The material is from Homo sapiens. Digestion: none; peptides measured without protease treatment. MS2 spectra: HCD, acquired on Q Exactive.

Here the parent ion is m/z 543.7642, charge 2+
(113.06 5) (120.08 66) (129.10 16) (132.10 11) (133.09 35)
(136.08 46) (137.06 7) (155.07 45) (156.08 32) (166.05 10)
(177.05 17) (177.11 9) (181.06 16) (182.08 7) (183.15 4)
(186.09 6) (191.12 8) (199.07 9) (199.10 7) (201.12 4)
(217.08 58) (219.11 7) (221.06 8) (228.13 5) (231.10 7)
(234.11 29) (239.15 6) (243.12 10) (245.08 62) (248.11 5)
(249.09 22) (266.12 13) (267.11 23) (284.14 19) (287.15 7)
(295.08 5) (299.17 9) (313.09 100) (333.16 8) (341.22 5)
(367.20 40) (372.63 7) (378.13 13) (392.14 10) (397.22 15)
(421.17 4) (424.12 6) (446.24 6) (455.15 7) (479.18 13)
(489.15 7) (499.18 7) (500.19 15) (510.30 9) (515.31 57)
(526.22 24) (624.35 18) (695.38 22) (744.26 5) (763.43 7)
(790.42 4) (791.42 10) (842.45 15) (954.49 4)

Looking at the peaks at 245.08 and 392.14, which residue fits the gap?
The gap equals 147.06 and corresponds to phenylalanine (F), which has a residue mass of 147.07.

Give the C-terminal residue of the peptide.
Histidine [H].

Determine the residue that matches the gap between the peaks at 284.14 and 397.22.
gap=113.08; residue=leucine or isoleucine (L/I); residue mass=113.08

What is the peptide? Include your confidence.
DEFANLIQH
Match probability: 99%
Lower-ranked matches: n/a

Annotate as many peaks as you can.
156.08 = y1; 284.14 = y2; 397.22 = y3; 510.30 = y4; 624.35 = y5; 695.38 = y6; 842.45 = y7; 245.08 = b2; 392.14 = b3; 266.12 = y2-H2O; 267.11 = y2-NH3; 217.08 = a2; 299.17 = int ANL; 333.16 = int FAN; 341.22 = int NLI; 446.24 = int FANL; 120.08 = F immonium

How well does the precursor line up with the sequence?
The theoretical value, m/z 543.7644, yields a relative error of -0.3 ppm.